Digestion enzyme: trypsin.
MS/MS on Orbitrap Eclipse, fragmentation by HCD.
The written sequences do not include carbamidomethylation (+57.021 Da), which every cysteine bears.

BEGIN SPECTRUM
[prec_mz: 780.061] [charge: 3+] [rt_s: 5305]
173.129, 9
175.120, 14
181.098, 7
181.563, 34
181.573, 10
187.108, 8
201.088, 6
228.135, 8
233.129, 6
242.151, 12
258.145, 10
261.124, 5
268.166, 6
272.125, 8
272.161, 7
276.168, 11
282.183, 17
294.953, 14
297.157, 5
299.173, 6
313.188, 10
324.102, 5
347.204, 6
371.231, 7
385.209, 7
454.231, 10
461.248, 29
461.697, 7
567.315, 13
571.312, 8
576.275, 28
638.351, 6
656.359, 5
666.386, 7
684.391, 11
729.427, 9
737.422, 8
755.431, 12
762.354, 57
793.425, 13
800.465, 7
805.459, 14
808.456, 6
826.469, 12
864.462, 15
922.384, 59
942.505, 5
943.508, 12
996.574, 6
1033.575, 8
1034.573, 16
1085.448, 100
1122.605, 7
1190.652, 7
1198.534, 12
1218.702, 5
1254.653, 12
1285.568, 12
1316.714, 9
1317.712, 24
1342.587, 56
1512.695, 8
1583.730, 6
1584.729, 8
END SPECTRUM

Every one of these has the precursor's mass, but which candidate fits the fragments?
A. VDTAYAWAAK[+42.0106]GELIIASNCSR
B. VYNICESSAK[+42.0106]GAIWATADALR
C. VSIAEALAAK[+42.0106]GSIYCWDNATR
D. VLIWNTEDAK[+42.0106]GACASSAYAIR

C - VSIAEALAAK[+42.0106]GSIYCWDNATR. The counts of b and y ions that match are 1 for A, 1 for B, 21 for C and 1 for D.

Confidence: 0.99
Peak annotations: y_1 = 175.120, b_2 = 187.108, AE internal = 201.088, K[+42.0106]G internal = 228.135, AK[+42.0106] internal = 242.151, GSI internal = 258.145, AEA internal = 272.125, SIA internal = 272.161, y_2 = 276.168, b_3-H2O = 282.183, AK[+42.0106]G internal = 299.173, AAK[+42.0106] internal = 313.188, YC internal = 324.102, y_3 = 347.204, b_4 = 371.231, IAEA internal = 385.209, y_4 = 461.248, y_7^2 = 461.697, b_6 = 571.312, y_5 = 576.275, b_7-H2O = 666.386, b_7 = 684.391, b_8-H2O = 737.422, b_8 = 755.431, y_6 = 762.354, b_9-H2O = 808.456, b_9 = 826.469, y_7 = 922.384, b_10 = 996.574, y_8 = 1085.448, y_9 = 1198.534, y_10 = 1285.568, y_11 = 1342.587, y_12 = 1512.695, y_13 = 1583.730, y_13 iso1 = 1584.729